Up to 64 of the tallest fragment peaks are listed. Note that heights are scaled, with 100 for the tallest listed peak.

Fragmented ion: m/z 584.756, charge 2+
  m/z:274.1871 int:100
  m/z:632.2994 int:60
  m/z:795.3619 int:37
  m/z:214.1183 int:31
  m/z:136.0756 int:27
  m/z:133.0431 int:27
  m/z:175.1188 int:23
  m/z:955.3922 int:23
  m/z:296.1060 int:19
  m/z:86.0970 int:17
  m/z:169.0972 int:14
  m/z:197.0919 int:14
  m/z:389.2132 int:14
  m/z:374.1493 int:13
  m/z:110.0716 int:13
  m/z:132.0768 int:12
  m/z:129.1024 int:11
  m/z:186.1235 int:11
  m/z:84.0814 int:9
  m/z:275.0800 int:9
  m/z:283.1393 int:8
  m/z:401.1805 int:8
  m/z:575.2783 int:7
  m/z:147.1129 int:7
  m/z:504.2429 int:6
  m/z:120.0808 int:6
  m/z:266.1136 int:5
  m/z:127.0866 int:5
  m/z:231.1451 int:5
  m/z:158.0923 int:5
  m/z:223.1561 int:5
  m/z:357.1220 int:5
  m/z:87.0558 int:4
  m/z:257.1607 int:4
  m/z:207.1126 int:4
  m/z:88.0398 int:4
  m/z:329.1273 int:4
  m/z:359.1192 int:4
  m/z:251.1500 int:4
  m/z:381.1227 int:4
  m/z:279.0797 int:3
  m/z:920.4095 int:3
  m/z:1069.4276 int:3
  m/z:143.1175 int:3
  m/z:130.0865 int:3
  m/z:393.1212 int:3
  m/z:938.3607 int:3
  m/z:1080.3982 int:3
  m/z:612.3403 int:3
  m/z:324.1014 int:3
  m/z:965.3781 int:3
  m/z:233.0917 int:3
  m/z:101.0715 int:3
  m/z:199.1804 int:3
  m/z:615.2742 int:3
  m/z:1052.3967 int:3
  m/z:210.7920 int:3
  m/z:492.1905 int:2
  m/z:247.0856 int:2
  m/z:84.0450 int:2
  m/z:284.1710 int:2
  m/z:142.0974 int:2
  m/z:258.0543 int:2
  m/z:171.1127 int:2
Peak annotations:
ion	m/z
y1	175.1188
y2	274.1871
y3	389.2132
y4	504.2429
y5	575.2783
y6	632.2994
y7	795.3619
y8	955.3922
y9	1069.4276
b2	214.1183
b3	374.1493
y1-NH3	158.0923
y2-NH3	257.1607
y6-NH3	615.2742
y8-NH3	938.3607
b2-NH3	197.0919
b3-NH3	357.1220
a2	186.1235
int NC[Carbamidomethyl]-CO	247.0856
int NC[Carbamidomethyl]	275.0800
int C[Carbamidomethyl]Y-CO	296.1060
int C[Carbamidomethyl]Y	324.1014
int GADD	359.1192
int C[Carbamidomethyl]YG	381.1227
Imm-N	87.0558
Imm-D	88.0398
Imm-C(cam)	133.0431
Imm-Y	136.0756
Ranking:
- VNC[Carbamidomethyl]YGADDVR, 99%
Modified residues: carbamidomethylation on C3
Molecular formula: C47H73N15O18S
Intensity explained: 71%
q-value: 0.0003
Measured neutral mass: 1167.497 Da
Residues whose order the peaks leave open: none

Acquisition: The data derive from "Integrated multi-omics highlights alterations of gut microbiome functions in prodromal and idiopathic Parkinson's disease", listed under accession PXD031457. Sample conditions: organism: human gut metagenome; material: feces. Proteins were digested with trypsin. The mass spectrometer used for acquisition was Q Exactive HF.